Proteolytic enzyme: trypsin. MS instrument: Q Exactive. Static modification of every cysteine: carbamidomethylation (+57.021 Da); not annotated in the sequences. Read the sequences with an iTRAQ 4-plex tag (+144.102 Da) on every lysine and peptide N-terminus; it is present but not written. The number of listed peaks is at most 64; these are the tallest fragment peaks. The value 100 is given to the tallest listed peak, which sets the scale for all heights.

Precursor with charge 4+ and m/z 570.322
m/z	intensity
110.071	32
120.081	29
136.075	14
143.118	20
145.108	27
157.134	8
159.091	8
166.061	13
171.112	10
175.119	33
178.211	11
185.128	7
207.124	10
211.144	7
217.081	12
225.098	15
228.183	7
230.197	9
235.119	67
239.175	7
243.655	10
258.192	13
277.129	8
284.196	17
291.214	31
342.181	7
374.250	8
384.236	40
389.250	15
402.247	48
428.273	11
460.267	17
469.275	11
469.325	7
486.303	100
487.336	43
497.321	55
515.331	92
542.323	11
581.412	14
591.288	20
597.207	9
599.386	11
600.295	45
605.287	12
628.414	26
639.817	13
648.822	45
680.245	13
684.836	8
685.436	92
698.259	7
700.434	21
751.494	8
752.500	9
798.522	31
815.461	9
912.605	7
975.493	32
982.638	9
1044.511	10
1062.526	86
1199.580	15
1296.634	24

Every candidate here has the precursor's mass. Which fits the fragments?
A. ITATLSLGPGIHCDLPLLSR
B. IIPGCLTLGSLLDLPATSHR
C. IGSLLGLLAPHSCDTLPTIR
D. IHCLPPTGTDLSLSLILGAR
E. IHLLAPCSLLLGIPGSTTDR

C, i.e. IGSLLGLLAPHSCDTLPTIR.

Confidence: 99%
Assigned peaks:
y1: 175.119
y3: 389.250
y4: 486.303
y4(2+): 243.655
y5: 599.386
y6: 700.434
y7: 815.461
y8: 975.493
y9: 1062.526
y10: 1199.580
y10(2+): 600.295
y11: 1296.634
y11(2+): 648.822
b1: 258.192
b3: 402.247
b4: 515.331
b5: 628.414
b6: 685.436
b7: 798.522
b9: 982.638
y4-NH3: 469.275
y9-H2O: 1044.511
y10-H2O(2+): 591.288
y11-H2O(2+): 639.817
b3-H2O: 384.236
b4-H2O: 497.321
a1: 230.197
a3: 374.250
a4: 487.336
int LG-CO: 143.118
int LA-CO: 157.134
int LG: 171.112
int LA: 185.128
int PH-CO: 207.124
int LP: 211.144
int DT: 217.081
int HS: 225.098
int PH: 235.119
int LLG: 284.196
int PHSCD: 597.207
int PHSCDT: 698.259
imm(H): 110.071
whole tag: 145.108